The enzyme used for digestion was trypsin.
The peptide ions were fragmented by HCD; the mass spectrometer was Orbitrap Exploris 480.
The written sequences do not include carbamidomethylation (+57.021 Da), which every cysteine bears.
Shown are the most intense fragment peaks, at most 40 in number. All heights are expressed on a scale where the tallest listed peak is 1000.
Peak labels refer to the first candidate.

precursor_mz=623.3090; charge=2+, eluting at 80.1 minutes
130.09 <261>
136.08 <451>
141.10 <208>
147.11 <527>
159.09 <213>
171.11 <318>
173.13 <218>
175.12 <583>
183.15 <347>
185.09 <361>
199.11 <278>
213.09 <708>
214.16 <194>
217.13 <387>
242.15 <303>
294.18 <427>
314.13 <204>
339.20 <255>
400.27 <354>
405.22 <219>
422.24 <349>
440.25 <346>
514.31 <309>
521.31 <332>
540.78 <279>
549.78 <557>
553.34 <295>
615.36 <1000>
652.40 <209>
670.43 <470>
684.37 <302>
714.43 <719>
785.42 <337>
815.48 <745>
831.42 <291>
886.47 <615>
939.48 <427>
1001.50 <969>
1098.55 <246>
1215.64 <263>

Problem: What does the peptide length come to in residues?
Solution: It has 10 residues.

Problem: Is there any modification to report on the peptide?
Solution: None.

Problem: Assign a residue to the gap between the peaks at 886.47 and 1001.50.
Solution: Delta = 115.03; match: aspartate (D) (residue mass 115.03).

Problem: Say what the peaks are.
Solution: y1 +K = 147.11; y2 +F = 294.18; y3 +Q = 422.24; y4 +V = 521.31; y5 +Y = 684.37; y6 +T = 785.42; y7 +T = 886.47; y8 +D = 1001.50; y9 +P = 1098.55; y9++ = 549.78; y1-NH3 = 130.09; y3-NH3 = 405.22; y9-H2O++ = 540.78; a2 = 217.13; internal PDT = 314.13; imm(Y) = 136.08

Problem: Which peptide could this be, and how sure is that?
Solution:
  FPDTTYVQFK, 0.90
Likely also present: TPIQIVGDDLTVTNPKR (3+, m/z 623.02): y1 = 175.12; b2 = 199.11; y3 = 400.27; b4 = 440.25; y4 = 514.31; b5 = 553.34; y5 = 615.36; b6 = 652.40; y6 = 714.43; y7 = 815.48; b9 = 939.48; y11 = 1215.64